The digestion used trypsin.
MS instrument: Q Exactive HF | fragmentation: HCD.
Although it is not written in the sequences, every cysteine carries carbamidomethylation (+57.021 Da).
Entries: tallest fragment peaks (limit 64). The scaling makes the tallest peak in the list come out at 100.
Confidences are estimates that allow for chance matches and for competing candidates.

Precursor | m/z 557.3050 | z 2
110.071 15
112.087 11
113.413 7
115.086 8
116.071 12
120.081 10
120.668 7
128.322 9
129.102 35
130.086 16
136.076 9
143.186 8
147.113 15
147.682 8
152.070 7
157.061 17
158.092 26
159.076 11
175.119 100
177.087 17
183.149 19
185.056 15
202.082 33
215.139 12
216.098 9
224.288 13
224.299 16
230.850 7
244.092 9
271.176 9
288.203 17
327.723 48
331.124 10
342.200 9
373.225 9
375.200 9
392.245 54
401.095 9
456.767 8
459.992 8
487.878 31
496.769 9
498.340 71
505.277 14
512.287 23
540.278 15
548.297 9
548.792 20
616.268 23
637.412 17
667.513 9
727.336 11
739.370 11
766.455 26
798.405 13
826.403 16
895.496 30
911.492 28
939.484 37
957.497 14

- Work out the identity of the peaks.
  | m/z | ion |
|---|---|
| 175.119 | y1 +R |
| 288.203 | y2 +L |
| 498.340 | y4 +PI |
| 327.723 | y5++ +R |
| 392.245 | y6++ +E |
| 456.767 | y7++ +E |
| 202.082 | b2 +SN |
| 331.124 | b3 +E |
| 616.268 | b5 +ER |
| 826.403 | b7 +PI |
| 939.484 | b8 +L |
| 158.092 | y1-NH3 |
| 271.176 | y2-NH3 |
| 637.412 | y5-NH3 |
| 766.455 | y6-NH3 |
| 895.496 | y7-NH3 |
| 505.277 | y8-NH3++ |
| 185.056 | b2-NH3 |
| 798.405 | a7 |
| 911.492 | a8 |
| 548.297 | p-H2O++ |
| 548.792 | p-NH3++ |
| 216.098 | internal-NE-CO |
| 244.092 | internal-NE |
| 112.087 | immonium R-NH3 |

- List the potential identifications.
  SNEERPILR, firm

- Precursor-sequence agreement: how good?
  The error is +1.5 ppm, given a calculated m/z of 557.3042.

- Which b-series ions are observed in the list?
  b2, b3, b5, b7 and b8.